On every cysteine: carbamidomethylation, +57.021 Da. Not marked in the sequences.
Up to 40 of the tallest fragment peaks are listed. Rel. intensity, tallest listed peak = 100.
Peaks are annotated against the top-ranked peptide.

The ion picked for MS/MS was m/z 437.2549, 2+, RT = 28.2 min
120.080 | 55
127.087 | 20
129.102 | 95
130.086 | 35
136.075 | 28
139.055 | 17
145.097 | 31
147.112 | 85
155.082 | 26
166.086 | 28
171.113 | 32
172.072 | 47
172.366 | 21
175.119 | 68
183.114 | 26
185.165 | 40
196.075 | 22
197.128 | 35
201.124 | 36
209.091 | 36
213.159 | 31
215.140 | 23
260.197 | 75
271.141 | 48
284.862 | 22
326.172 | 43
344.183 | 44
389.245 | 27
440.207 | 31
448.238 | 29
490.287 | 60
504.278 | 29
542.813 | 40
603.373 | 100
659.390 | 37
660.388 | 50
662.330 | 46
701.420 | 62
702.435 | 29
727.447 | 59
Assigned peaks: 147.112 [y1] | 260.197 [y2] | 389.245 [y3] | 490.287 [y4] | 603.373 [y5] | 702.435 [y6] | 172.072 [b2] | 271.141 [b3] | 129.102 [y1-H2O] | 130.086 [y1-NH3] | 326.172 [LTE-H2O internal] | 344.183 [LTE internal]
Top candidate: NGVLTEIK
Confidence: confident, 99%
PTMs: none; Chemical formula: C38H68N10O13; Intensity explained: 41%; Backbone bonds with an ion: 6 of 7; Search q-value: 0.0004

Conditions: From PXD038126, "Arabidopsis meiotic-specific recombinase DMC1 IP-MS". Sample: Arabidopsis thaliana. The study searched for regulators of the meiotic recombinase DMC1 stability in Arabidopsis by anti-FLAG immunoprecipitation-mass spectrometry of DMC1-FLAG transgenic plants, with empty-vector (FLAG) plants used to remove background interactors. Candidate interactors were analysed for GO enrichment and DMC1 ubiquitination sites were mapped. Sample details: treatment: anti-FLAG immunoprecipitation. Protease: trypsin. Precursors were fragmented using HCD; instrument: Orbitrap Fusion Lumos.